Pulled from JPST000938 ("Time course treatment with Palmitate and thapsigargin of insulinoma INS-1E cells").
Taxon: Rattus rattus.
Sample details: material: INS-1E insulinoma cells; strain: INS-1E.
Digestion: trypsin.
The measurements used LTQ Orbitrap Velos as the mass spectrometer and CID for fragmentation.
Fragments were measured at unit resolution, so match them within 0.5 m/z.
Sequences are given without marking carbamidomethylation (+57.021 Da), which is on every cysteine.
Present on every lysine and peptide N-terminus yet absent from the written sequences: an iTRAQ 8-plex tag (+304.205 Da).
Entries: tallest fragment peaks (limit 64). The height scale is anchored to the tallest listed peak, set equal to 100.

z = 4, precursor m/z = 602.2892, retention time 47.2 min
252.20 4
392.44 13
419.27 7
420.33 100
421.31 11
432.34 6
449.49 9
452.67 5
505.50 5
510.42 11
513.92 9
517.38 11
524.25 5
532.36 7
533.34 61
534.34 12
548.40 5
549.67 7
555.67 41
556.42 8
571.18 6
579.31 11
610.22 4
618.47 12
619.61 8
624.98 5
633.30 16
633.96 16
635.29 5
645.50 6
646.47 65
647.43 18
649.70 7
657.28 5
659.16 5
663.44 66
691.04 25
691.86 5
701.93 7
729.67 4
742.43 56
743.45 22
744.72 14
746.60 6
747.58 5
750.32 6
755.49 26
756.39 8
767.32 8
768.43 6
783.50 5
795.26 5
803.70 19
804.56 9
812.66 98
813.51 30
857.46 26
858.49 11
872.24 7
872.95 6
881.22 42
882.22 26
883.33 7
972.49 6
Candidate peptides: {"DLLHNEDRHDDYFQER": "99%"}
Formula: C96[13C]7H152N31[15N]O35
Calculated monoisotopic mass: 2405.1303 Da
Precursor error: -1.1 ppm
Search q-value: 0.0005
Observed mass: 2405.128 Da
Residues the ladder does not order: R8-H9, Q14-R16
Identified fragments: 420.33 b1 | 812.66 y12^2 | 663.44 y15^3 | 646.47 b3 | 533.34 b2 | 742.43 y5 | 881.22 y13^2 | 555.67 y8^2 or b11^3 | 857.46 y6 | 755.49 y11^2 or a4 | 691.04 y10^2 | 743.45 y5 M+1 | 647.43 b3 M+1 | 633.30 y9^2 | 392.44 b4^2 | 534.34 b2 M+1 | 618.47 a3 | 421.31 b1 M+1 | 517.38 b10^3 | 858.49 y6 M+1 | 579.31 y4 | 449.49 b5^2 | 513.92 b6^2 | 972.49 y7 | 432.34 y3 | 783.50 b4